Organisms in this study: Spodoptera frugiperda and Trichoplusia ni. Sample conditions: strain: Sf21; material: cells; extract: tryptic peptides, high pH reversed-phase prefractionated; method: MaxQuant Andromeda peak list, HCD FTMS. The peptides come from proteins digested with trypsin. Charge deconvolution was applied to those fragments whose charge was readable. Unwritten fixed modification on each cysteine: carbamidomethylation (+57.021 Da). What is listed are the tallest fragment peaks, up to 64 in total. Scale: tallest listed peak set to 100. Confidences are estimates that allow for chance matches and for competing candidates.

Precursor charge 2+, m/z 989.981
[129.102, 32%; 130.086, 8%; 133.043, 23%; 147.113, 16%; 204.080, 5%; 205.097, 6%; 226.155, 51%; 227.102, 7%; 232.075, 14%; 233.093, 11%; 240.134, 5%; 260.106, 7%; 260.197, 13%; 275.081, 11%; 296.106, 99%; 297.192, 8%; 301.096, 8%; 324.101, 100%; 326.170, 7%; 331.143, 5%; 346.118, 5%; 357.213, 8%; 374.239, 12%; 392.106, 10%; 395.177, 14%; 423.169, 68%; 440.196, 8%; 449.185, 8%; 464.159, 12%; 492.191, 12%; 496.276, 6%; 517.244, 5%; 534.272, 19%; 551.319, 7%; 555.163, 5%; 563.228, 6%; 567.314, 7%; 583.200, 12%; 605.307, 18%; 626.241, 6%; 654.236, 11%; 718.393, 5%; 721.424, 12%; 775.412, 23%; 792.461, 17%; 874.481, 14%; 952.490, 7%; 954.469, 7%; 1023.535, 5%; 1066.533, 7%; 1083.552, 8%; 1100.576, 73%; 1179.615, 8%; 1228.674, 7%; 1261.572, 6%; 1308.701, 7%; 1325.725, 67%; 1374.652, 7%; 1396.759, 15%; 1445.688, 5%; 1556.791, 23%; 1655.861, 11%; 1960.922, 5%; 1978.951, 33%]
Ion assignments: y1 at 147.113, y2 at 260.197, y3 at 374.239, y4 at 534.272, y5 at 605.307, y6 at 718.393, y7 at 775.412, y8 at 874.481, y10 at 1100.576, y11 at 1228.674, y12 at 1325.725, y13 at 1396.759, y14 at 1556.791, y15 at 1655.861, b2 at 324.101, b3 at 423.169, b4 at 583.200, b5 at 654.236, b11 at 1261.572, b12 at 1374.652, b13 at 1445.688, y1-H2O at 129.102, y1-NH3 at 130.086, y3-NH3 at 357.213, y4-NH3 at 517.244, y10-NH3 at 1083.552, y12-NH3 at 1308.701, a1 at 133.043, a2 at 296.106, a3 at 395.177, a5 at 626.241, p at 1978.951, CA-CO internal at 204.080, PK internal at 226.155, PE internal at 227.102, CA internal at 232.075, VC internal at 260.106, CN internal at 275.081, APK internal at 297.192, PEV internal at 326.170, VCA internal at 331.143, ACN internal at 346.118, PEVGL internal at 496.276, PKPEV internal at 551.319, PEVGLA internal at 567.314
Candidates, best first:
#1 CYVCAPKPEVGLACNLK (99%)
PTMs: only the fixed ones
Calculated monoisotopic mass: 1977.9475 Da
Matched intensity: 85%
Cleavages seen: 14 of 16
Order not shown by the fragments: C1-Y2, P8-E9